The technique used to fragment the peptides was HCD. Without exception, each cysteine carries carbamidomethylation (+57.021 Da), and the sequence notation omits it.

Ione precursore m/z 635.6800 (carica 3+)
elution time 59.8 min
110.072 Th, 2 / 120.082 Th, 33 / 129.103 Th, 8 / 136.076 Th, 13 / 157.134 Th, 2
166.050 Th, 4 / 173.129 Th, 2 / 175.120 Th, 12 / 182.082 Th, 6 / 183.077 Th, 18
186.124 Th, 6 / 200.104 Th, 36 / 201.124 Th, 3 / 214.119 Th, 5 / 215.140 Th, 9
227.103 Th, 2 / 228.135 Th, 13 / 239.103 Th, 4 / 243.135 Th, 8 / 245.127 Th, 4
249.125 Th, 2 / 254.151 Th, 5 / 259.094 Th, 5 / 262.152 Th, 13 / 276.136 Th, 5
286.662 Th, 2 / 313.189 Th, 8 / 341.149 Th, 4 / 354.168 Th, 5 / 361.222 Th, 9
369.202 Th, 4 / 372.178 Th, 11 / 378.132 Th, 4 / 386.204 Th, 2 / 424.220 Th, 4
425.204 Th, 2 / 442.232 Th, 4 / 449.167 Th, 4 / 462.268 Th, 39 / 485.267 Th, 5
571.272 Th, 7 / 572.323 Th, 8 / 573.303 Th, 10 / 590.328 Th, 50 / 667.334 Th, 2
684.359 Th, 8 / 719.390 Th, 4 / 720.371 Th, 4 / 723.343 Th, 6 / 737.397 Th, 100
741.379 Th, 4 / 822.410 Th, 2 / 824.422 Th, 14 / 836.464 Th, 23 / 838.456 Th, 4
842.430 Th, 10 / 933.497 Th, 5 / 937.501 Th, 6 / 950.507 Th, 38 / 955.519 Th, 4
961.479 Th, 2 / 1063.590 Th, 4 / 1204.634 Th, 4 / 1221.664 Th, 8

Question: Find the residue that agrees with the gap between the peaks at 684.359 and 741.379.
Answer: The gap comes to 57.020. The residue that fits is glycine (G), residue mass 57.021.

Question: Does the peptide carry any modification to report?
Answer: The answer is no.

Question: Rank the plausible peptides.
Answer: {"AQLEELGTLNVFQTVSR": "99%"}

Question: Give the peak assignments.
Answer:
F immonium	120.08
internal TV-28	173.13
y1	175.12
b2-17	183.08
internal NV-28	186.12
b2	200.10
internal TV	201.12
internal NV	214.12
internal TL	215.14
internal LN	228.14
internal LE	243.14
y2-17	245.13
internal EE	259.09
y2	262.15
internal FQ	276.14
y5-18^2	286.66
b3	313.19
internal LEE-18	354.17
y3	361.22
y6^2	369.20
internal LEE	372.18
internal GTLN	386.20
b4-18	424.22
b4-17	425.20
b4	442.23
y4	462.27
b5	571.27
y5-18	572.32
y5-17	573.30
y5	590.33
b6-17	667.33
b6	684.36
y6-18	719.39
y6-17	720.37
y6	737.40
b7	741.38
b8-18	824.42
y7	836.46
b8	842.43
b9-18	937.50
y8	950.51
b9	955.52
y9	1063.59
y11-17	1204.63
y11	1221.66

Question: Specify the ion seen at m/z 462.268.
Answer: Ion: y4. m/z: 462.268. Corresponds to the last 4 residues (TVSR), charge 1+.